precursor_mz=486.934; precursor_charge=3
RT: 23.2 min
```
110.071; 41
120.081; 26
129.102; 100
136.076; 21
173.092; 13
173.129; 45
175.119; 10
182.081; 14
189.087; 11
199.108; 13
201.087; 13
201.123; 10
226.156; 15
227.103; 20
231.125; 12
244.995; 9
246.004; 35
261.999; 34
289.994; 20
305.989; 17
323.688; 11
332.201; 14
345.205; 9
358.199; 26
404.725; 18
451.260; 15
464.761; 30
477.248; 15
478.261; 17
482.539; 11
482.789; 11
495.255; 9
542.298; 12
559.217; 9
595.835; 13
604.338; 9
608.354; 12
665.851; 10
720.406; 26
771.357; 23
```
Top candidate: KKDVHMPKHPEL (prob. 99%)
PTMs: none
Molecular formula: C65H107N19O17S
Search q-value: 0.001
Residues the ladder does not order: D3-H5, P7-K8, P10-L12
Ion assignments:
ion	m/z
b2++	129.10
imm(H)	110.07
y3	358.20
y6	720.41
y4-H2O	477.25
b9-H2O++	542.30
b5	608.35
y11++	665.85
y4	495.26

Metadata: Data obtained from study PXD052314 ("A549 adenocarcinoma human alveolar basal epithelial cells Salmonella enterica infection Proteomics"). The study's record names Escherichia coli and Homo sapiens. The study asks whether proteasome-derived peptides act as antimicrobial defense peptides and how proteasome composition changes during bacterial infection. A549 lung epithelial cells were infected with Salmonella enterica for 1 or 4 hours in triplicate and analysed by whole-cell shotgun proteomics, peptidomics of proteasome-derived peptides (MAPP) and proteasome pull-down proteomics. Sample details: strain: A549; material: cells. Sample preparation did not include digestion with a protease. Acquisition: HCD on Orbitrap Exploris 480.